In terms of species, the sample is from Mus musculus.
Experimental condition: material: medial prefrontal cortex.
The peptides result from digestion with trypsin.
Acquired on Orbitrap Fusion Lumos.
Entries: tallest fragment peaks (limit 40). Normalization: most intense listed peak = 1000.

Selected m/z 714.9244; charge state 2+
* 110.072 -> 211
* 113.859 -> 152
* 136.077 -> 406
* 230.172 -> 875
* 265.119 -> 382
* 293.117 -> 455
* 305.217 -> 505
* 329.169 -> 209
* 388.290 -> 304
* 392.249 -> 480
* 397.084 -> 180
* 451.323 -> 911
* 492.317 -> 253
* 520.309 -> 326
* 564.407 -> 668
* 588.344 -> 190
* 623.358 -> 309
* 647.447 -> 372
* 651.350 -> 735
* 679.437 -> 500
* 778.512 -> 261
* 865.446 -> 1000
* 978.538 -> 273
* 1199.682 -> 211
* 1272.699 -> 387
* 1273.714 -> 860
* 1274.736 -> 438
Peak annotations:
- 451.323: y1
- 564.407: y2
- 679.437: y3
- 778.512: y4
- 392.249: b1
- 520.309: b2
- 651.350: b3
- 865.446: b5
- 978.538: b6
- 492.317: a2
- 623.358: a3
- 305.217: tag ion
Best match: [TMTpro]-SQMVDLK[TMTpro] - 0.99
Calculated monoisotopic mass: 1427.8303 Da; Error: +2.7 ppm; Intensity explained: 52%; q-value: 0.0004; Protein match: F-box only protein 6 (Fbxo6, Q9QZN4); Protein positions: 134-140